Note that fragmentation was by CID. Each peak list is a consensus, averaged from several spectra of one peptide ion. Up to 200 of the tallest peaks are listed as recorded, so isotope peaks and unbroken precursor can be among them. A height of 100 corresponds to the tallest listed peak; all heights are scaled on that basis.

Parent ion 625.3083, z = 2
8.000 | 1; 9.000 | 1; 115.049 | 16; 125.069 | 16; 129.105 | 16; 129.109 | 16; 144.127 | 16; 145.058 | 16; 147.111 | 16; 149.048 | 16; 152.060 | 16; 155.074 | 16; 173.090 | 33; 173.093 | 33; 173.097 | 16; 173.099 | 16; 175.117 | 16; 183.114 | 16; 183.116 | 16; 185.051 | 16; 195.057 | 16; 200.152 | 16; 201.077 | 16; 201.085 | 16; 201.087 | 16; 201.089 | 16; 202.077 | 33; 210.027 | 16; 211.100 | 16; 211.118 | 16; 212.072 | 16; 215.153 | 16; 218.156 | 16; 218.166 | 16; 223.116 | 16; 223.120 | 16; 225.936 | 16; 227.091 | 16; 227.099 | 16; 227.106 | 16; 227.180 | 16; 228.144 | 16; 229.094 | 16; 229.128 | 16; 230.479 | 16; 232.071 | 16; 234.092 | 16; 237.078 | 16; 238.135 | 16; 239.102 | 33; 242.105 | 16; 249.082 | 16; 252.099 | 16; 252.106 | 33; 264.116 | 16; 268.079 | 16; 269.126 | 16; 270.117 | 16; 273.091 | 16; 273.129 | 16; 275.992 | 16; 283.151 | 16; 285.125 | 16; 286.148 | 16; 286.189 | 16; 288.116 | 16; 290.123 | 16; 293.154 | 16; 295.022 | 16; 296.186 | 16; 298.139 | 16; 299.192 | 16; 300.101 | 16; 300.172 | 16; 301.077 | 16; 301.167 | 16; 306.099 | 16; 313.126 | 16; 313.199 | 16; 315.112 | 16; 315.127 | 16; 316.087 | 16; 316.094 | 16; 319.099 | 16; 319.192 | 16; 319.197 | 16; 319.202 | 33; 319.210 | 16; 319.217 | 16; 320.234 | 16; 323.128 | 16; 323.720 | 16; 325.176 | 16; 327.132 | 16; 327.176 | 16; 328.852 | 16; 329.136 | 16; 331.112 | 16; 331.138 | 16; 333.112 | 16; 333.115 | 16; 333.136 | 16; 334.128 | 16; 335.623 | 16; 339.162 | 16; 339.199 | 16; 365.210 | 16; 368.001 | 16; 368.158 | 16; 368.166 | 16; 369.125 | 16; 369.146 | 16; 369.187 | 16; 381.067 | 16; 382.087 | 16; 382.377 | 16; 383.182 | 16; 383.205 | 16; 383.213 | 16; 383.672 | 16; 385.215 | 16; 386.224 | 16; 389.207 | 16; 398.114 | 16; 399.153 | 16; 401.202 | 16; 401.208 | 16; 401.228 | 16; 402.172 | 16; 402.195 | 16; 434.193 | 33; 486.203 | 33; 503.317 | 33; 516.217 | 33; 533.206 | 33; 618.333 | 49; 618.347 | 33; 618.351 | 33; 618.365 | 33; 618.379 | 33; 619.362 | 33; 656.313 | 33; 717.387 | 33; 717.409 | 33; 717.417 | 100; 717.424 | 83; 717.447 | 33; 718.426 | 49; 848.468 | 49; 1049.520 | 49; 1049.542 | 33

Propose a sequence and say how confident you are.
AESNMVDALTAK, 99%

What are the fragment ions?
| m/z | ion |
|---|---|
| 129.105 | y1-H2O |
| 147.111 | y1 |
| 173.093 | a2 |
| 201.087 | b2 |
| 218.156 | y2 |
| 270.117 | b3-H2O |
| 288.116 | b3 |
| 301.167 | y6-NH3++ |
| 319.202 | y3 |
| 401.202 | internal DALT |
| 402.172 | b4 |
| 503.317 | y5 |
| 533.206 | b5 |
| 618.347 | y6 |
| 717.417 | y7 |
| 718.426 | y7 iso1 |
| 848.468 | y8 |
| 1049.520 | y10 |

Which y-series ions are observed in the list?
y1, y2, y3, y5, y6, y7, y8 and y10.

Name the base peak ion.
m/z 717.417 is assigned as y7, that is, the last 7 residues (VDALTAK), charge 1+.

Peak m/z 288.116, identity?
Peak at m/z 288.116, assigned b3: the first 3 residues (AES), charge 1+.

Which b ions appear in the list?
b2, b3, b4 and b5.